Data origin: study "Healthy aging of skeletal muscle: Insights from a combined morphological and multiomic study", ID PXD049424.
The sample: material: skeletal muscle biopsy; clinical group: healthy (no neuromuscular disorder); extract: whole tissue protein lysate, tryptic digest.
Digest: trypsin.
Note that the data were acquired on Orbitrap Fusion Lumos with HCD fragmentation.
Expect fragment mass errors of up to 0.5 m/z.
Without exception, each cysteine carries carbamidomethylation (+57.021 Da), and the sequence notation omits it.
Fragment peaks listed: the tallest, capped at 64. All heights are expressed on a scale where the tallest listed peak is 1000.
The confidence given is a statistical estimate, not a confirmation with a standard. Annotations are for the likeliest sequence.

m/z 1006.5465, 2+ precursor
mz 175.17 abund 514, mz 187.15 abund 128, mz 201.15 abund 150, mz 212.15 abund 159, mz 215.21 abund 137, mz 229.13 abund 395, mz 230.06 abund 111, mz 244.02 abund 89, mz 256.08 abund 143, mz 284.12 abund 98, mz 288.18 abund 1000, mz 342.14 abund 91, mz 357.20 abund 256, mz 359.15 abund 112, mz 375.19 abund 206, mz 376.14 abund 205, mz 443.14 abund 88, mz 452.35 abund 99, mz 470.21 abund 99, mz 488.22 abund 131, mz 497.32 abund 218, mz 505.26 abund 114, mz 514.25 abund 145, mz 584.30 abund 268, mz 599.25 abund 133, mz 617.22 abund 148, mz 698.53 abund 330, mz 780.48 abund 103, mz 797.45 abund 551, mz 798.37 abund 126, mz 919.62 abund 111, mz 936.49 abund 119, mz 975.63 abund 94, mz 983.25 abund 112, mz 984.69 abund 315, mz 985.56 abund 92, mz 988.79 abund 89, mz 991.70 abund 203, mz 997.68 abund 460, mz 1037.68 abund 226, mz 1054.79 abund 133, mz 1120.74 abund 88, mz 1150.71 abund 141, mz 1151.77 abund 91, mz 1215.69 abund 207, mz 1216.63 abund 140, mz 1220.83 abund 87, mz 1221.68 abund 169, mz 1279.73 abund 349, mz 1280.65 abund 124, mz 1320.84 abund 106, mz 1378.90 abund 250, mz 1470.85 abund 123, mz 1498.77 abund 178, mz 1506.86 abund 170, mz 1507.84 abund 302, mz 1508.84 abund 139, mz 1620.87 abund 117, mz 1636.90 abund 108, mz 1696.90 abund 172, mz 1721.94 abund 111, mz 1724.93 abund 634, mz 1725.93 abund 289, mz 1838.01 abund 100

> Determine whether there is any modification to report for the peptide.
No, there is none to report.

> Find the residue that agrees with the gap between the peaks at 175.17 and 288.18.
Gap 113.01: leucine or isoleucine (L/I), residue mass 113.08.

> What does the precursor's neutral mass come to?
The m/z less the proton mass (1.00728), all multiplied by 2, is 2011.078 Da.

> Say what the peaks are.
175.17 = y1; 256.08 = b3-H2O; 288.18 = y2; 357.20 = b4-H2O; 375.19 = b4; 470.21 = b5-H2O; 488.22 = b5; 497.32 = y4-NH3; 514.25 = y4; 584.30 = y9 2+; 599.25 = b6-H2O; 617.22 = b6; 698.53 = y11 2+; 780.48 = y6-NH3; 797.45 = y6; 798.37 = y6 13C; 919.62 = y15 2+ or b16 2+; 936.49 = y7-NH3; 997.68 = p-H2O 2+; 1150.71 = y9-NH3; 1151.77 = y9-NH3 13C; 1215.69 = b11; 1216.63 = b11 13C; 1279.73 = y10-NH3; 1280.65 = y10-NH3 13C; 1470.85 = a13; 1498.77 = b13; 1506.86 = y12-H2O; 1507.84 = y12-NH3; 1508.84 = y12-NH3 13C; 1620.87 = y13-NH3; 1696.90 = a15; 1721.94 = y14-NH3; 1724.93 = b15; 1725.93 = b15 13C; 1838.01 = y15 or b16

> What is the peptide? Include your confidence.
SSVTLEVELTRPWPELR
Reliability: near certain, 99%